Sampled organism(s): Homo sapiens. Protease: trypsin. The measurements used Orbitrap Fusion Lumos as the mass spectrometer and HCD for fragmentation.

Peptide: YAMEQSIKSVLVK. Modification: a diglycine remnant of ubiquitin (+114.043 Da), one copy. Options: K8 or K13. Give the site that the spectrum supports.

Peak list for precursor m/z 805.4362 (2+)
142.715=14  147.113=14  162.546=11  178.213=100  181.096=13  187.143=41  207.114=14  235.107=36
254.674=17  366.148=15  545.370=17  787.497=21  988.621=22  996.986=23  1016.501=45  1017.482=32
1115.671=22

It sits on K8: YAMEQSIK(+114.04)SVLVK. There is a fit between y1 at 147.113 and y5 at 545.370 and K8, and none between y1 at 147.113 and y5 at 545.370 and K13.

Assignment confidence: 99%
What each peak is: y1 147.11 | y5 545.37 | y6 787.50 | y9 1115.67 | b2 235.11 | b3 366.15 | a2 207.11